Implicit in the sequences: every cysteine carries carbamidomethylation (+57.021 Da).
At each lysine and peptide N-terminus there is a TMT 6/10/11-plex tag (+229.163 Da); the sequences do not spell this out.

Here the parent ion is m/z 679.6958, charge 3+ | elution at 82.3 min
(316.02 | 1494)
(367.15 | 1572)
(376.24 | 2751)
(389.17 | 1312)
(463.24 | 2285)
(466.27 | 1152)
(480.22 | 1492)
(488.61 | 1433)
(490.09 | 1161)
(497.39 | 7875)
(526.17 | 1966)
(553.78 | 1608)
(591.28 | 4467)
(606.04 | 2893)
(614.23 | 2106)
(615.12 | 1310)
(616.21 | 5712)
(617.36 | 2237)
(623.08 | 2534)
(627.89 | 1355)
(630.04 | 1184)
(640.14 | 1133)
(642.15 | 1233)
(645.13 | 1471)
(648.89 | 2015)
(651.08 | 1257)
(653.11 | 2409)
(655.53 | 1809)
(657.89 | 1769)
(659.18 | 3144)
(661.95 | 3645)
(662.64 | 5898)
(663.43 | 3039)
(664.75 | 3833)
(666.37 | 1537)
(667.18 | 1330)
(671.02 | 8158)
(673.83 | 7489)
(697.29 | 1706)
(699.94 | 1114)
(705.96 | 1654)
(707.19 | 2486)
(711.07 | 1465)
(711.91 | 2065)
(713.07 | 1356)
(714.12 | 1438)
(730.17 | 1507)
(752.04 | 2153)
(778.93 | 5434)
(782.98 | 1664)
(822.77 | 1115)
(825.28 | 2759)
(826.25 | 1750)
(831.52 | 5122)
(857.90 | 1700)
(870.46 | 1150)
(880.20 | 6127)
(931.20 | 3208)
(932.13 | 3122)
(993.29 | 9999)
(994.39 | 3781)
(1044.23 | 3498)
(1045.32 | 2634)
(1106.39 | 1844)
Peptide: AWEPW(+31.99)LPADALHTLR
Confidence: 90%
Other contenders: n/a
Mods: dioxidation on W5
Monoisotopic mass: 2036.0683 Da
Precursor mass error: -1.3 ppm
Intensity explained: 39%
Backbone bonds with an ion: 8 of 14
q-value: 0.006
From protein: Sphingomyelin phosphodiesterase (Smpd1, Q04519)
Organism: Mus musculus
Observed mass: 2036.066 Da
Annotation: 993.29 (y9) | 497.39 (y9 2+) | 673.83 (p-H2O 3+) | 662.64 (y11 2+) | 616.21 (b3) | 664.75 (b9 2+) | 994.39 (y9 isotope) | 1044.23 (b6) | 931.20 (b5) | 825.28 (y7) | 1045.32 (b6 isotope) | 617.36 (b3 isotope) | 526.17 (y4) | 1106.39 (y10) | 826.25 (y7 isotope) | 553.78 (y10 2+) | 389.17 (y3)

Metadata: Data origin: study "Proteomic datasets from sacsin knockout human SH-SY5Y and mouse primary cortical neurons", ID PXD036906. The material is from Mus musculus. The digesting enzyme was trypsin. These are CID spectra. Fragment masses are of low resolution, good to about 0.5 m/z.